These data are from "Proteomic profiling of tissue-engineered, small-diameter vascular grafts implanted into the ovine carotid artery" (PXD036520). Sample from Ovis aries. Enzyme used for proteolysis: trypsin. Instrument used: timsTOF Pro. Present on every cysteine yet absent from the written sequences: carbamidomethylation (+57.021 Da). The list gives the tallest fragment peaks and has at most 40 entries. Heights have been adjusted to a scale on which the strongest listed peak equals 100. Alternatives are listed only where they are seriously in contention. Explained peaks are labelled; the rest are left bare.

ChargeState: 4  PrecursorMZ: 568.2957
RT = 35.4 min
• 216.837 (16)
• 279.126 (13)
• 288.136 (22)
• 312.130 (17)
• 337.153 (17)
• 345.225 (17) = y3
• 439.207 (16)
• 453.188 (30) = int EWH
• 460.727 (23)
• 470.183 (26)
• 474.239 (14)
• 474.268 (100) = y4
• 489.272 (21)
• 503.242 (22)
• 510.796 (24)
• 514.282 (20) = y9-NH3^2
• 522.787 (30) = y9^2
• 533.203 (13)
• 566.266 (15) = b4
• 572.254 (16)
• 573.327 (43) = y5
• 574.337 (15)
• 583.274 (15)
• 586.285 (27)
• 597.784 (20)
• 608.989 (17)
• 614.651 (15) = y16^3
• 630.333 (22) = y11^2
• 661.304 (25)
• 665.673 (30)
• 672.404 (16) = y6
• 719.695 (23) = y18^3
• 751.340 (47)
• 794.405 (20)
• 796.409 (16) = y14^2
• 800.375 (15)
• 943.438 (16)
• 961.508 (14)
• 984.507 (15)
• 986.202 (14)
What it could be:
* IEWHLNAFNTKDEVVEAVR, probability 99%
Mods: none; Elemental formula: C102H156N28O31; Precursor mass error: +2.0 ppm; Bond coverage: 10 of 18; Observed mass: 2269.154 Da; Order not fixed by the main ion series: E2-W3, N6-F8, N9-T10, K11-E13, A17-R19